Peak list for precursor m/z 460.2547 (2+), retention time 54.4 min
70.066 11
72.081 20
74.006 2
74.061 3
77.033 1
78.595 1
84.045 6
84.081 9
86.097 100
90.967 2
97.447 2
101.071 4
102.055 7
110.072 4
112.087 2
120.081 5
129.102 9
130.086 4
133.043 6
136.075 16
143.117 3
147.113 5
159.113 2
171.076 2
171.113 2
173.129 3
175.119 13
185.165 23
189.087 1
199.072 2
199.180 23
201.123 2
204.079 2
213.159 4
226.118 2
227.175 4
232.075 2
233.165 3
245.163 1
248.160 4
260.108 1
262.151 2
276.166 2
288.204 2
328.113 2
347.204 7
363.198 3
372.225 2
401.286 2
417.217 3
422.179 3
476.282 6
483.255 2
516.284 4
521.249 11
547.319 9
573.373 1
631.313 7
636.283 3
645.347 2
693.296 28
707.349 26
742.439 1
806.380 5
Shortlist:
1. VIC[+57.0215]ALTSR - 99%
PTMs: carbamidomethylation on C3
Monoisotopic mass: 918.4957 Da
Explained intensity: 50%
Bond coverage: 6 of 7
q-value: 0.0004
Source protein: Ral GTPase-activating protein subunit beta (Ralgapb, Q8BQZ4)
Protein positions: 240-247
Peak annotations:
imm. V: 72.081
imm. T: 74.061
imm. L/I: 86.097
imm. R-NH3: 112.087
imm. C(cam): 133.043
internal TS-H2O: 171.076
y(1)+: 175.119
a(2)+: 185.165
internal TS: 189.087
internal C[+57.0215]A-CO: 204.079
b(2)+: 213.159
internal C[+57.0215]A: 232.075
y(2)+: 262.151
y(3)+: 363.198
y(4)+: 476.282
y(5)+: 547.319
y(6)+: 707.349
Probable second peptide in the scan: LLGDVSC[+57.0215]R (2+, m/z 460.24): b(2)+ 227.175, y(3)+ 422.179, y(4)+ 521.249, y(6)+ 693.296, y(7)+ 806.380

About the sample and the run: The sample comes from Mus musculus. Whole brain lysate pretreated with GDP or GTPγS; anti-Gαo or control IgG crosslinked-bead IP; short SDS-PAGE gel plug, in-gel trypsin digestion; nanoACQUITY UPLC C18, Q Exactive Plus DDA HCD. The sample: material: whole brain lysate immunoprecipitate; treatment: anti-Gαo IP, GDP; dose: 100 µM nucleotide; extract: gel plug in-gel tryptic digest. Proteins were digested with trypsin. Spectra from Q Exactive Plus, fragmentation method HCD.